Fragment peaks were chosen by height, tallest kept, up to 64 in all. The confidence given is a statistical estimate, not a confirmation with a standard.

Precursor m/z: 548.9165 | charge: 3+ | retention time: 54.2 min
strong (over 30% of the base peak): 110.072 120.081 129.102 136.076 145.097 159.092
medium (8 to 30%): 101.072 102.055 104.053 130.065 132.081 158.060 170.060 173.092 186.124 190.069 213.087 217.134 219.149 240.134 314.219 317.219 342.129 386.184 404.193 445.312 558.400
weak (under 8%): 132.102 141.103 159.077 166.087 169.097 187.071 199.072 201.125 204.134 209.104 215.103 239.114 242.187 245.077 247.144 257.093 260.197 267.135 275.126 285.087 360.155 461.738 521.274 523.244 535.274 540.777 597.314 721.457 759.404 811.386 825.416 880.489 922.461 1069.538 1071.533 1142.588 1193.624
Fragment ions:
mz,ion
166.087,y1 +F
267.135,y2 +T
404.193,y3 +H
386.184,y3-H2O
523.244,y4-H2O
540.777,y8-NH3 2+
102.055,immonium E
104.053,immonium M
110.072,immonium H
120.081,immonium F
159.092,immonium W
Matches:
- WDDMEKIWHHTF (prob. 90%)
Mods: none
Error: +5.2 ppm
Cleavages seen: 3 of 11
Neutral mass: 1643.728 Da

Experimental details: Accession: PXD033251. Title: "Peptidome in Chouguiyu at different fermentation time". Species of origin: Siniperca chuatsi. Sample conditions: material: fermented fish (Chouguiyu); treatment: spontaneous fermentation; time: 8 days fermentation; extract: peptide extract (0.01 M HCl, ethanol deproteinised). No protease digestion was performed before the peptides were measured. The peptide ions were fragmented by HCD; the mass spectrometer was Q Exactive HF.